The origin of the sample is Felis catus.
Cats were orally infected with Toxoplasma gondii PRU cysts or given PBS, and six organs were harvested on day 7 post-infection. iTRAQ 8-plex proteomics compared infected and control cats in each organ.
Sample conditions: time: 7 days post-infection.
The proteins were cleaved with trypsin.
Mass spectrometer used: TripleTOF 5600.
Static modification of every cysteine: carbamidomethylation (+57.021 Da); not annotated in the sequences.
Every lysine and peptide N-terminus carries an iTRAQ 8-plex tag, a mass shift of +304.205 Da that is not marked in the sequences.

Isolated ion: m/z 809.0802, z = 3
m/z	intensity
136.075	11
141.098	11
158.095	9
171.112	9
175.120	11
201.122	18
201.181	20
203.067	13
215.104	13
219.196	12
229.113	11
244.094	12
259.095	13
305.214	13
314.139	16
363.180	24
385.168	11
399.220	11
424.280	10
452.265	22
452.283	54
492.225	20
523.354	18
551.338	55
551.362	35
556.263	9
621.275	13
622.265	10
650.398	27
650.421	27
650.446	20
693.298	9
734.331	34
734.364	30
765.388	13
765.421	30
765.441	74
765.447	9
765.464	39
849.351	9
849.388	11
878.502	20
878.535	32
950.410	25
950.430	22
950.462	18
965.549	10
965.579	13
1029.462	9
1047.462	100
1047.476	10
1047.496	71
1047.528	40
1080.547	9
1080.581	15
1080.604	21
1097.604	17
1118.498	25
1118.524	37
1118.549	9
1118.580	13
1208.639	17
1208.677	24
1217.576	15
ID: FVVDLSDQVAPTDIEEGMR, 0.99
PTMs: only the fixed ones | Formula: C98[13C]7H169N26[15N]O36S | Share of listed intensity explained: 31% | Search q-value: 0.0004 | Protein's organism: Felis catus | Order not fixed by the main ion series: G17-M18
Annotated peaks:
ion	m/z
b1	452.283
y10	1118.524
b5	878.535
y6	734.364
b3	650.421
y3	363.180
y8	950.430
y4	492.225
a2	523.354
b8	1208.639
y11	1217.576
b7	1080.581
y5	621.275
cleaved tag	305.214
y1	175.120
y7	849.388
y9	1047.476
b6	965.549
a1	424.280
y9-H2O	1029.462
b4	765.447
y1-NH3	158.095
internal PTDIE	556.263